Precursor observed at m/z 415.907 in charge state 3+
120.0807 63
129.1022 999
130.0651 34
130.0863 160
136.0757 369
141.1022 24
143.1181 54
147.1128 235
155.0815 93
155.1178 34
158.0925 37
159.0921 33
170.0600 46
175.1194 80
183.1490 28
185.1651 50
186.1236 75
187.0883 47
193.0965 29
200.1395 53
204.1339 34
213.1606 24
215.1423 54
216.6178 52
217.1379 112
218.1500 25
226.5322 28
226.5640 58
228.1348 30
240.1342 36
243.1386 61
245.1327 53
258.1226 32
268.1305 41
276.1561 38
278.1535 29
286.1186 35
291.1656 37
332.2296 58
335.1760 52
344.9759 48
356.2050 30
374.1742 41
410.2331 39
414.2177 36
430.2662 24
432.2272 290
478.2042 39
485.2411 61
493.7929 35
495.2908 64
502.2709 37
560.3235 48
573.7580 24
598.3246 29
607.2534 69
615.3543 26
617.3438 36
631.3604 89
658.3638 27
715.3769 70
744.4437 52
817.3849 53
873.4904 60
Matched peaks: 147.1128 (y1); 278.1535 (y2); 335.1760 (y3); 432.2272 (y4); 216.6178 (y4²⁺); 560.3235 (y5); 631.3604 (y6); 744.4437 (y7); 873.4904 (y8); 493.7929 (y9²⁺); 502.2709 (b4); 615.3543 (b5); 129.1022 (y1-H2O); 130.0863 (y1-NH3); 414.2177 (y4-H2O); 356.2050 (b3-NH3); 485.2411 (b4-NH3); 598.3246 (b5-NH3); 410.2331 (precursor-NH3³⁺); 374.1742 (int. MLE)
Candidates:
1) KMLEIAKPGMK [99%]
Modified residues: none
Share of listed intensity explained: 50%
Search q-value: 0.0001
Organism: Fervidobacterium pennivorans

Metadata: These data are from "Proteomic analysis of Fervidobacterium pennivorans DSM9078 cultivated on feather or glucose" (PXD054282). Species of origin: Fervidobacterium pennivorans DSM 9078. Experimental condition: strain: DSM 9078; genome: CP003260. The protease here was trypsin. The mass spectrometer used for acquisition was Orbitrap Exploris 480.